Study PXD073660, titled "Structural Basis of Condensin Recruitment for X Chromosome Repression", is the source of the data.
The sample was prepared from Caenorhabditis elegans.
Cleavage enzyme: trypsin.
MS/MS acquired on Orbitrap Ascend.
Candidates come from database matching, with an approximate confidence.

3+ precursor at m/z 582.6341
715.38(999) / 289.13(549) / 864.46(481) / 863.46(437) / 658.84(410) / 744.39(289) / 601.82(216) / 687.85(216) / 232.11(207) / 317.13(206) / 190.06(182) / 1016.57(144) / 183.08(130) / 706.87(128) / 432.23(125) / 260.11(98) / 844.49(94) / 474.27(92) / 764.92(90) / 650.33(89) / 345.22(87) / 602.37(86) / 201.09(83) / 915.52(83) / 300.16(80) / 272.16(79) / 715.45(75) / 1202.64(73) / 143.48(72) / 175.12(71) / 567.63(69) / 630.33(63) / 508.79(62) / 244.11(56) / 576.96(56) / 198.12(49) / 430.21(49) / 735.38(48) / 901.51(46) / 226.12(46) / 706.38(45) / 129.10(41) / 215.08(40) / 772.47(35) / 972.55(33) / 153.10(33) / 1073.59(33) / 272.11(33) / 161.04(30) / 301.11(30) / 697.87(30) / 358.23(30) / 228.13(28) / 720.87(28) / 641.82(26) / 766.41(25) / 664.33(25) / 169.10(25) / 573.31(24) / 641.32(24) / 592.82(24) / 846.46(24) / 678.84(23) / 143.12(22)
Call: [+57.0215]-C[+57.0215]VLNGETAEIKEGIR
Confidence: favoured, 70%
Peak identities: 715.38: y13++ | 289.13: a2+ | 658.84: y12++ | 601.82: y11++ | 317.13: b2+ | 190.06: a1+ | 1016.57: y9+ | 183.08: int. AE-H2O | 706.87: y13-NH3++ | 844.49: y7+ | 474.27: y4+ | 764.92: y14++ | 650.33: y12-NH3++ | 345.22: y3+ | 602.37: y5+ | 201.09: int. AE | 915.52: y8+ | 300.16: int. EGI | 715.45: y6+ | 1202.64: y11+ | 175.12: y1+ | 508.79: y9++ | 576.96: precursor-NH3+++ | 430.21: b3+ | 706.38: y13-H2O++ | 301.11: int. NGE | 358.23: y6++ | 228.13: int. LN | 573.31: y10++ | 592.82: y11-H2O++